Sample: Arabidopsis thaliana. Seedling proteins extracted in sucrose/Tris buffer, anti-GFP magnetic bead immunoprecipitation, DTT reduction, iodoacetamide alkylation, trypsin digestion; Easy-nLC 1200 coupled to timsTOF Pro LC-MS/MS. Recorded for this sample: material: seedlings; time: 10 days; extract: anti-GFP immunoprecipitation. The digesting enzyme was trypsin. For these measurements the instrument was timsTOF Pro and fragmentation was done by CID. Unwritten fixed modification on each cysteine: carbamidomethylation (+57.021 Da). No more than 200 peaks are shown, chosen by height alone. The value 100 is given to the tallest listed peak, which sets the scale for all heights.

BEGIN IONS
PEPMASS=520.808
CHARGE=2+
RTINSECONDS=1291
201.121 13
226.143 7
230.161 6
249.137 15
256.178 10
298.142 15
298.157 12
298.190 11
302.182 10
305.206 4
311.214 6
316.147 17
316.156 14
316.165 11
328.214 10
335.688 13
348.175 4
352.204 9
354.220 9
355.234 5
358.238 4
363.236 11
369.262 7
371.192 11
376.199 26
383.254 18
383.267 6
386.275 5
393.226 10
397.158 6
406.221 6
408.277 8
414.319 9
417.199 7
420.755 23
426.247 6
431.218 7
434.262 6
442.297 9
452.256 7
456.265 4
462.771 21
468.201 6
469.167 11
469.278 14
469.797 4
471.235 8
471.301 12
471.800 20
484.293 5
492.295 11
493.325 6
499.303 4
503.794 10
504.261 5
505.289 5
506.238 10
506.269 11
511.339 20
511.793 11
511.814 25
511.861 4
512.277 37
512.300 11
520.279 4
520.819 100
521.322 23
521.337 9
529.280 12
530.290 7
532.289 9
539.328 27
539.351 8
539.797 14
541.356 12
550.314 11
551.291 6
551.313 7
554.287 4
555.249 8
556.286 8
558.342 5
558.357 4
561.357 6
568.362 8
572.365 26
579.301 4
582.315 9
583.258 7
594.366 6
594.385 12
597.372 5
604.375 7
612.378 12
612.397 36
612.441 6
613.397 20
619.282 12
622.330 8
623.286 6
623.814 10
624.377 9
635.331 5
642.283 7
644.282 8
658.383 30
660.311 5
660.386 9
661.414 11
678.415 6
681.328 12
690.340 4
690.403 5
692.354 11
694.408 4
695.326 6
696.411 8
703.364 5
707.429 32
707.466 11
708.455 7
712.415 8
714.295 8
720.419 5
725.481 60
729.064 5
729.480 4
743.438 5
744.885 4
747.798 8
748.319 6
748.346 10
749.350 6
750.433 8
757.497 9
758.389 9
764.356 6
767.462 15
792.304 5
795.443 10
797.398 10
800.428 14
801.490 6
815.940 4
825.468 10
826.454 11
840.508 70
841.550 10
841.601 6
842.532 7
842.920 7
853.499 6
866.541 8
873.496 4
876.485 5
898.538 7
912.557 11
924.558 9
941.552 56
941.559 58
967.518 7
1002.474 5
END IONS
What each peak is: 201.121 [b2], 256.178 [y4²⁺], 298.142 [b3-H2O], 316.147 [b3], 363.236 [y6²⁺], 420.755 [y7²⁺], 431.218 [TDLT internal], 462.771 [y8-NH3²⁺], 511.339 [y4], 511.814 [p-H2O²⁺], 512.277 [b5-H2O], 512.300 [p-NH3²⁺], 530.290 [b5], 594.385 [y5-H2O], 612.378 [y5], 658.383 [b6], 707.466 [y6-H2O], 708.455 [y6-NH3], 725.481 [y6], 840.508 [y7], 876.485 [b8-H2O], 941.552 [y8]
Peptide: VTDLTKVHK
Match probability: 98%
Mods: none | Molecular formula: C46H81N13O14 | Monoisotopic mass: 1039.6026 Da | Bonds covered: 6 of 8 | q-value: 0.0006 | Protein's organism: Bos taurus | Observed mass: 1039.601 Da | Peptide ends: one end was not made by the enzyme | Order not shown by the fragments: V7-K9